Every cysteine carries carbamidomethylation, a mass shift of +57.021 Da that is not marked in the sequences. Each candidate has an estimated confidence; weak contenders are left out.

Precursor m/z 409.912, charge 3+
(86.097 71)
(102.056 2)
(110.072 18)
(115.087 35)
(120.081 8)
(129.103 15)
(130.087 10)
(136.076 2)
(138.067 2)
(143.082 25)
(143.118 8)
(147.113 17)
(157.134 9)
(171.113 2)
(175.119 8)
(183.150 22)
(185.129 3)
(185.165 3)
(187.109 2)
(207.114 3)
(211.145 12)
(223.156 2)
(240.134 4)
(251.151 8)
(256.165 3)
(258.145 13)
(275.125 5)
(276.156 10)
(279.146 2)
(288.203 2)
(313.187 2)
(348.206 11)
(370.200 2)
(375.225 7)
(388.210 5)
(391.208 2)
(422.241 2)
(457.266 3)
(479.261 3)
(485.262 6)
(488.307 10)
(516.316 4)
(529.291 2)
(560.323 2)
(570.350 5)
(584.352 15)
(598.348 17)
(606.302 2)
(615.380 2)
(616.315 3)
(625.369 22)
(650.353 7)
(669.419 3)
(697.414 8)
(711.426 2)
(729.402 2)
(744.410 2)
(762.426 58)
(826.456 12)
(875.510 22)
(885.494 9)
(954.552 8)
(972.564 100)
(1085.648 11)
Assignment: AALPLHHLVEK
Confidence: confident, 99%
PTMs: none
Molecular formula: C57H94N16O14
Matched intensity: 82%
Cleavages seen: 9 of 10
Protein: Tryptophan synthase alpha chain (trpA, A0AA42U6T1)
Organism: Enterobacter cloacae
Precursor neutral mass: 1226.714 Da
Stretches of unproven order: none
Interpreted peaks:
86.097,L/I immonium
102.056,E immonium
110.072,H immonium
115.087,a2
129.103,y1-H2O
130.087,y1-NH3
143.082,b2
147.113,y1
157.134,AL-CO internal
183.150,LP-CO internal
185.129,AL internal
211.145,LP internal
223.156,LH-CO internal
251.151,LH internal
256.165,b3
258.145,y2-H2O
275.125,HH internal
276.156,y2
313.187,y5(2+)
348.206,PLH internal
375.225,y3
388.210,LHH internal
479.261,HLVE internal
485.262,PLHH internal
488.307,y4
598.348,PLHHL internal
625.369,y5
697.414,PLHHLV internal
744.410,y6-H2O
762.426,y6
875.510,y7
954.552,y8-H2O
972.564,y8
1085.648,y9

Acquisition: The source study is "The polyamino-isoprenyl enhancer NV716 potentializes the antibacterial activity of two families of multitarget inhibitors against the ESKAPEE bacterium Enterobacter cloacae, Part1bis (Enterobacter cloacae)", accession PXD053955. The origin of the sample is Enterobacter cloacae. Experimental condition: strain: ATCC 23355; material: cell lysate; extract: streptavidin enrichment of click-labelled proteins. Enzyme: trypsin. Mass spectrometer used: Q Exactive Plus. Note that fragments of known charge are reported as if singly charged.